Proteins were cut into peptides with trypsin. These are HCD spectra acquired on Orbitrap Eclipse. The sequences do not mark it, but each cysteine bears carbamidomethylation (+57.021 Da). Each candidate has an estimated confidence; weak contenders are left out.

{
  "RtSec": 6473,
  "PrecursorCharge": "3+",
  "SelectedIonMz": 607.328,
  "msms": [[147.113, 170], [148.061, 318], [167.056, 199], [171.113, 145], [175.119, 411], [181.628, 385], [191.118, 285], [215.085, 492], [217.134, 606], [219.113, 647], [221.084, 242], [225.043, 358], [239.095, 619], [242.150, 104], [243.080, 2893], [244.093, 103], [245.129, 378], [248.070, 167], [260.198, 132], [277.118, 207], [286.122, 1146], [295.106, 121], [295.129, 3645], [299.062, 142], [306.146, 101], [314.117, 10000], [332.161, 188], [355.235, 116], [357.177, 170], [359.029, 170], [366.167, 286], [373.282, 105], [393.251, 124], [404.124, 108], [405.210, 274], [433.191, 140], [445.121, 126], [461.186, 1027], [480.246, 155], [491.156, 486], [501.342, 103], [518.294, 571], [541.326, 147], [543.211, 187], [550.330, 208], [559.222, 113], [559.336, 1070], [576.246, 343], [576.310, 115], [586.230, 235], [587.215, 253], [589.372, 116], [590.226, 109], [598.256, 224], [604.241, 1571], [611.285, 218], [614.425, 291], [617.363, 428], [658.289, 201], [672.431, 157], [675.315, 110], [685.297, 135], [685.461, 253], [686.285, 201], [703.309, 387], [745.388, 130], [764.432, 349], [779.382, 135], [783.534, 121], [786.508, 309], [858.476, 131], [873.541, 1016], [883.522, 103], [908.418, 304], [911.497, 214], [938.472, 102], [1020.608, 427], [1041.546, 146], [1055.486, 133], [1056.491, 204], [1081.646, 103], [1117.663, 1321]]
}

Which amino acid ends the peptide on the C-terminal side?
Lysine (K)

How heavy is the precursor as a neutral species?
Taking the proton mass 1.00728 off the m/z and then multiplying by 3 gives 1818.962 Da.

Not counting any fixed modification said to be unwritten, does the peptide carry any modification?
No modification to report.

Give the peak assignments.
y(1) 147.113, b(2) 248.070, y(2) 260.198, PFS internal 332.161, LQL internal 355.235, ENL internal 357.177, y(3) 373.282, CEN internal 404.124, b(4) 491.156, y(4) 501.342, y(10)-H2O++ 550.330, y(10)++ 559.336, a(5) 576.246, b(5)-H2O 586.230, b(5)-NH3 587.215, b(5) 604.241, y(5) 614.425, a(6) 675.315, b(6)-H2O 685.297, y(6) 685.461, b(6)-NH3 686.285, b(6) 703.309, y(7) 786.508, y(8) 873.541, y(9) 1020.608, y(10) 1117.663

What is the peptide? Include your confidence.
SCENLVPFSTALQLLK [high]
Probably co-isolated: MPPAVDPAEFFVLTER, 3+, precursor 606.98. Ions: y(1) 175.119, y(3) 405.210, y(4) 518.294, b(6) 611.285, y(5) 617.363, y(6) 764.432, b(8) 779.382, b(9) 908.418, y(7) 911.497, b(10) 1055.486